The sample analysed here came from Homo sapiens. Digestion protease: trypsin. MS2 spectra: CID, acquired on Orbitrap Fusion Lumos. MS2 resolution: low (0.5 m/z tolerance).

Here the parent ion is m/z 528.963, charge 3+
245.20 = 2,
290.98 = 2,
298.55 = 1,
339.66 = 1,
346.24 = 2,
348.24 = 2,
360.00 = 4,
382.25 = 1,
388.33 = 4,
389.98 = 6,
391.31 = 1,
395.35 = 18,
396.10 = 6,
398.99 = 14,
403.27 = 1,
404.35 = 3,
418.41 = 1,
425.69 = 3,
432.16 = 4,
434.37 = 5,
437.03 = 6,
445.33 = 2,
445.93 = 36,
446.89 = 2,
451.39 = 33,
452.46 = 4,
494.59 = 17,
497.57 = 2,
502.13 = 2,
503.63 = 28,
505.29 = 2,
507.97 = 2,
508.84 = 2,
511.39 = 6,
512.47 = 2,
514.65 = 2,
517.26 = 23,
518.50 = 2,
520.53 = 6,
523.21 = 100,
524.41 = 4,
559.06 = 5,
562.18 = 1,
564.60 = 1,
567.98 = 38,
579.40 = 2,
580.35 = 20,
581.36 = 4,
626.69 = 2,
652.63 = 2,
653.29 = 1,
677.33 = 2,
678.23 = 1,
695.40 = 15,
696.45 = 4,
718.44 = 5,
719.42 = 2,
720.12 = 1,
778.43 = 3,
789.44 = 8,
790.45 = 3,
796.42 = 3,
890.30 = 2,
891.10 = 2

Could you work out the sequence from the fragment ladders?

Since the precursor at m/z 528.963 has charge 3+, its neutral mass is 1583.867 Da.

Take water plus a proton (19.018) as the start and read the y series from the C-terminus:
y1 451.39: +432.37 = K(+304.21)
y2 580.35: +128.96 = E
y3 695.40: +115.05 = D
y4 796.42: +101.02 = T
The gap from the last y ion to the whole peptide (MH+) is 788.45, which corresponds to a gap, not read here

Start at 1.007 (a proton) and follow the b series from the N-terminus:
b1 404.35: +403.34 = V with the terminal +304.21
b ion 718.44: +314.09 = perhaps Q + W (order unknown)
b ion 789.44: +71.00 = A

Together the steps give (tmtpro)-V<314.09>ATDEK(tmtpro), with each open stretch written as its mass.

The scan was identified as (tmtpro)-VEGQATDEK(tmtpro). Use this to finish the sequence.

EGQ accounts for the 314.09 gap (calc. 314.123).
Total: 1583.865 Da calculated, 1583.867 Da from the precursor.

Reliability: firm, 99%
Annotation:
y1: 451.39
y2: 580.35
y3: 695.40
y4: 796.42
y4^2+: 398.99
b1: 404.35
b4: 718.44
b5: 789.44
b5^2+: 395.35
b6^2+: 445.93
b7^2+: 503.63
b8^2+: 567.98
y4-18: 778.43
b7-18^2+: 494.59
p-18^3+: 523.21
y1 isotope: 452.46
y2 isotope: 581.36
y3 isotope: 696.45
b4 isotope: 719.42
b5 isotope: 790.45